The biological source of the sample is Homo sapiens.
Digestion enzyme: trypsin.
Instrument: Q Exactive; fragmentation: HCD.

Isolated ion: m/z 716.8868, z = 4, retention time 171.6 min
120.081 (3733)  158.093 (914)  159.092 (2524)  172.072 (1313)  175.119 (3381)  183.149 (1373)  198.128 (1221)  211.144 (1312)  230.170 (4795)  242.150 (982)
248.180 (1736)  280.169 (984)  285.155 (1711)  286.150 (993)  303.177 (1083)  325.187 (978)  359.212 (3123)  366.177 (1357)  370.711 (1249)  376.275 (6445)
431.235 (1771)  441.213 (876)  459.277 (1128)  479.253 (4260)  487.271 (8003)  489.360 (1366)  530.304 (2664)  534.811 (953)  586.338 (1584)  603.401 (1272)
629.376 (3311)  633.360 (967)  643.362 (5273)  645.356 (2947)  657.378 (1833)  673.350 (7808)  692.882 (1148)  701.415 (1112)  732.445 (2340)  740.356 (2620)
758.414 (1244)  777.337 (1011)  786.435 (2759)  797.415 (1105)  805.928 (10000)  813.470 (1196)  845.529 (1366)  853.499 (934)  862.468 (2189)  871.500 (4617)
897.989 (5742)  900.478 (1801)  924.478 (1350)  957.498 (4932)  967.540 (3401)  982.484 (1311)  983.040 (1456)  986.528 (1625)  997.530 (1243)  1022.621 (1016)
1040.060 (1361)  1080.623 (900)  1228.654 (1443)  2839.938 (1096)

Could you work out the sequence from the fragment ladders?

With a charge of 4+, the precursor at m/z 716.8868 amounts to 2863.518 Da as a neutral molecule.

y-ion series, C-terminus onward, starting at 19.018 (water plus a proton):
y1 175.119: +156.101 = R
y2 303.177: +128.058 = Q
y3 431.235: +128.058 = Q
y4 530.304: +99.069 = V
y5 629.376: +99.072 = V
y6 758.414: +129.038 = E
y7 871.500: +113.086 = L/I
y8 986.528: +115.028 = D
y10 1228.654: +242.126 = possibly E + L/I
Mass difference, last y ion to MH+: 1635.87 = a gap, not read here

In the b series, reading runs from the N-terminus and begins at a proton (1.007):
b1 359.212: +358.205 = E with the terminal +229.16
b2 487.271: +128.059 = Q
b3 673.350: +186.079 = W
b4 786.435: +113.085 = L/I
b5 900.478: +114.043 = N
b6 957.498: +57.020 = G

Given the precursor mass, the b ion at 957.498 and the y ion at 1228.654 break bonds that are 679.38 apart: a gap, not read here

Putting the steps together: (tmt)-EQWLNG{679.38}{242.126}DLEVVQQR. This is not a full sequence. Mass does not tell L from I, so L stands for either.

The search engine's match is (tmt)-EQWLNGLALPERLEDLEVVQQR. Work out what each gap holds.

LALPER accounts for the 679.38 gap (calc. 679.402).
LE accounts for the 242.126 gap (calc. 242.127).
Total: 2863.539 Da calculated, 2863.518 Da from the precursor.

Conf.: 90%
Assigned peaks: 175.119 y1; 303.177 y2; 431.235 y3; 530.304 y4; 629.376 y5; 758.414 y6; 871.500 y7; 986.528 y8; 1228.654 y10; 692.882 y11++; 805.928 y13++; 862.468 y14++; 897.989 y15++; 983.040 y17++; 1040.060 y18++; 359.212 b1; 487.271 b2; 673.350 b3; 786.435 b4; 900.478 b5; 957.498 b6; 997.530 b15++; 158.093 y1-NH3; 286.150 y2-NH3; 797.415 y13-NH3++; 459.277 a2; 645.356 a3; 172.072 internal-NG; 183.149 internal-LP-CO; 211.144 internal-LP; 242.150 internal-GLA; 285.155 internal-LNG; 740.356 internal-PERLED; 159.092 imm W; 230.170 cleaved tag